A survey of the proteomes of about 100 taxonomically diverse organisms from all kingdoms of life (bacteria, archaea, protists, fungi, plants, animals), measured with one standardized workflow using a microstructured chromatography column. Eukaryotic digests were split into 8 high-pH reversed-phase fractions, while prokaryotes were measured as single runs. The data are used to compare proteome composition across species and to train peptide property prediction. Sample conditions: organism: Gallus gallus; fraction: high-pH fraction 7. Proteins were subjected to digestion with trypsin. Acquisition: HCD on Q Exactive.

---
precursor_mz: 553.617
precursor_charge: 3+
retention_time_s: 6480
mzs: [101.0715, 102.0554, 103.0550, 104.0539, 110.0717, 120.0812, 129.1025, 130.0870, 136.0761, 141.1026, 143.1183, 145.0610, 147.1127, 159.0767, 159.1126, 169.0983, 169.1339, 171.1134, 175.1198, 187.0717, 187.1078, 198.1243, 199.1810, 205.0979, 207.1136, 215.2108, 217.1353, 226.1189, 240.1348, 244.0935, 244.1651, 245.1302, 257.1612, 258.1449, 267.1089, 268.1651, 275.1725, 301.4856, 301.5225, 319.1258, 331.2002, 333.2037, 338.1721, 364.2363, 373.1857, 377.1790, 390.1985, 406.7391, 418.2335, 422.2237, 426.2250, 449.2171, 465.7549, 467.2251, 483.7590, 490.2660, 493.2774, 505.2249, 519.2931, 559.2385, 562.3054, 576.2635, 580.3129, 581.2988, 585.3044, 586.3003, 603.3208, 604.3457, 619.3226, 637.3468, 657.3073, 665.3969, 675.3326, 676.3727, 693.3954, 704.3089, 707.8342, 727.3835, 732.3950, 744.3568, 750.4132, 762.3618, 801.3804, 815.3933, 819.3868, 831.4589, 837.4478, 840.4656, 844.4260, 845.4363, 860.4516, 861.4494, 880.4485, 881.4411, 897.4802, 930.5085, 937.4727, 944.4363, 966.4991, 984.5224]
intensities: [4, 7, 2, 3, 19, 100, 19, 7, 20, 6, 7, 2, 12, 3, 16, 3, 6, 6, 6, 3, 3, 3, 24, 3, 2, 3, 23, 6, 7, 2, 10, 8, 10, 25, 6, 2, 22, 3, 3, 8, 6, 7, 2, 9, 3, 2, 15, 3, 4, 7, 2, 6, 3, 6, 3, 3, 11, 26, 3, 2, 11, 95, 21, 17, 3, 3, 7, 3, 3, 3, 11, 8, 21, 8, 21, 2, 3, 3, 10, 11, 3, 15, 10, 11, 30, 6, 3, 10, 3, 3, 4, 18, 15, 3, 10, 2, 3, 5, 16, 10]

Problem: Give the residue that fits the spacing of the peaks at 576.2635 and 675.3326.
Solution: The observed gap, 99.0691, agrees with the residue mass of valine (V), 99.0684.

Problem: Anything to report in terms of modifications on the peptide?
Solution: No reportable modification.

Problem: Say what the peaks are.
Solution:
120.0812: imm(F)
576.2635: y5
819.3868: y8
505.2249: y4
258.1449: y2-NH3
199.1810: a2
275.1725: y2
580.3129: b5
693.3954: b6
675.3326: y6
129.1025: y1-H2O
110.0717: imm(H)
159.1126: int SV-CO
966.4991: b9-H2O
762.3618: y7
390.1985: y3
147.1127: y1
493.2774: b4
744.3568: y7-H2O
562.3054: b5-H2O
897.4802: b8
984.5224: b9
840.4656: b7
257.1612: y2-H2O
801.3804: y8-H2O
364.2363: b3
665.3969: a6
130.0870: y1-NH3
143.1183: int VA-CO
102.0554: imm(E)
171.1134: int VA
267.1089: int HE
467.2251: int LHES
101.0715: imm(Q)
187.0717: int AD
187.1078: int SV
707.8342: y13-H2O^2
483.7590: b9-H2O^2
169.0983: int SV-H2O
205.0979: int FG
159.0767: int AD-CO
244.0935: int DQ
559.2385: y5-NH3
338.1721: y6^2
145.0610: int GS

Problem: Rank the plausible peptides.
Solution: LLHESLFGSVADDQK
Estimated confidence: 0.99

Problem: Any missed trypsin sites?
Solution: No, none.

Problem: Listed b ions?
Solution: b3, b4, b5, b6, b7, b8 and b9.

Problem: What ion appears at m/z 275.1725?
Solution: The identity of the m/z 275.1725 peak is y2: the last 2 residues (QK), charge 1+.

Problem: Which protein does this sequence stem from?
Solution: Chromatin assembly factor 1 p55 subunit (Caf1-55, Q24572, Drosophila melanogaster), residues 241 to 255; the same sequence is also encoded elsewhere (other genes: 15).